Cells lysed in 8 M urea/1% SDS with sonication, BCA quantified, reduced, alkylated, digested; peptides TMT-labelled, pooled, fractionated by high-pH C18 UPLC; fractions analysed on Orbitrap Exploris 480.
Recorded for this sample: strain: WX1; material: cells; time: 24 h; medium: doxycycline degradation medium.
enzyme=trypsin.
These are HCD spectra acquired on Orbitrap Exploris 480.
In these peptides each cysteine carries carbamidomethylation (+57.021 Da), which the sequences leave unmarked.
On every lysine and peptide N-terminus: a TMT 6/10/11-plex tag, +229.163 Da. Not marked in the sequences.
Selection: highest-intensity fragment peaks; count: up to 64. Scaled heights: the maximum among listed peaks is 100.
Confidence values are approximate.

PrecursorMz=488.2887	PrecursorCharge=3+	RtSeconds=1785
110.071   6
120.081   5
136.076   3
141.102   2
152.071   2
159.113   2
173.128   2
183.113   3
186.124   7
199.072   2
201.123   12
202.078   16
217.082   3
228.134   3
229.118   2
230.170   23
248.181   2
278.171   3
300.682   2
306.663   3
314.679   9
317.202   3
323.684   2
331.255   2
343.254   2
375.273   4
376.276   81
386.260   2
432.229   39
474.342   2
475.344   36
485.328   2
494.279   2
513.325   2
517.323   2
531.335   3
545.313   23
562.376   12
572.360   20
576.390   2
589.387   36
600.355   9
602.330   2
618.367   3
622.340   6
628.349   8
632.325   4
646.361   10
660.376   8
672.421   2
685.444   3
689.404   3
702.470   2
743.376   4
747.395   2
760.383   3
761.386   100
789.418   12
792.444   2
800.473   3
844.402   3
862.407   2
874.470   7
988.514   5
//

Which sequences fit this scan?
SDLTDINVK
P(correct): 99%
Other possibilities: n/a

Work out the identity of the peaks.
TD-H2O internal (199.072) | DL-CO internal (201.123) | TD internal (217.082) | IN internal (228.134) | DL internal (229.118) | whole tag (230.170) | b1+ (317.202) | y1+ (376.276) | b2+ (432.229) | y2+ (475.344) | a3+ (517.323) | b3+ (545.313) | y3-NH3+ (572.360) | y3+ (589.387) | a4+ (618.367) | b4-H2O+ (628.349) | b4+ (646.361) | y4-NH3+ (685.444) | y4+ (702.470) | b5-H2O+ (743.376) | b5+ (761.386) | y5-NH3+ (800.473) | b6+ (874.470) | b7+ (988.514)

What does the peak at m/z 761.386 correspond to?
That peak, m/z 761.386, is b5+: the first 5 residues (SDLTD), charge 1+.